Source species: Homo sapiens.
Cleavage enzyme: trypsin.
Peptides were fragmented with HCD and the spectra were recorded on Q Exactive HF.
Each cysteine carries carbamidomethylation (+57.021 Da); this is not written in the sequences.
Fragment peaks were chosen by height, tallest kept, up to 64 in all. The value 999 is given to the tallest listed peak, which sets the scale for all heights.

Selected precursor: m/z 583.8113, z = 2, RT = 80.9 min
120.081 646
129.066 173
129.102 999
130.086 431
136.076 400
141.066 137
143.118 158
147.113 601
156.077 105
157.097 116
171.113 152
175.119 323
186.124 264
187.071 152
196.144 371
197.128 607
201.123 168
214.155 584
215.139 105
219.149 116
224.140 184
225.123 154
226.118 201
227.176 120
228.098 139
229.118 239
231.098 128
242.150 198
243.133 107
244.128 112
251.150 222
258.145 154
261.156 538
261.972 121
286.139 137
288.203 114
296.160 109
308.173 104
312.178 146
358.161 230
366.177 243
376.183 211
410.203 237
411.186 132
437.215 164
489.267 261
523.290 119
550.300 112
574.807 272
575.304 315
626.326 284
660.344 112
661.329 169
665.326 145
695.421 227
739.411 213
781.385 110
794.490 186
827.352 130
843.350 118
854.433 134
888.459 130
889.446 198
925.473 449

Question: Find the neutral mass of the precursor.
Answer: Result 1165.608 Da; calc: (m/z − 1.00728) × 2.

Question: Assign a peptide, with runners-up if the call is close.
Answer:
1. QLADLHLDNK, 99%

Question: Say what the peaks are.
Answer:
- 129.102: y_1-H2O
- 147.113: y_1
- 214.155: a_2
- 261.156: y_2
- 925.473: y_8
- 130.086: y_1-NH3
- 575.304: prec-NH3²⁺
- 626.326: y_5
- 574.807: prec-H2O²⁺
- 489.267: y_4
- 366.177: internal DLH
- 229.118: internal DL
- 410.203: b_4-H2O
- 251.150: internal LH
- 739.411: y_6
- 376.183: y_3
- 242.150: b_2
- 889.446: b_8-NH3
- 224.140: b_2-H2O
- 661.329: b_6-NH3
- 201.123: internal DL-CO
- 437.215: internal ADLH
- 225.123: b_2-NH3
- 187.071: internal AD
- 854.433: y_7
- 411.186: b_4-NH3
- 888.459: b_8-H2O
- 523.290: b_5-H2O
- 244.128: y_2-NH3
- 660.344: b_6-H2O
- 296.160: b_3-NH3

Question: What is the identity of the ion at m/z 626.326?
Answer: The ion at m/z 626.326 is y_5, corresponding to the last 5 residues (HLDNK), charge 1+.

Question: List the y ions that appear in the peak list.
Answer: y1, y2, y3, y4, y5, y6, y7 and y8.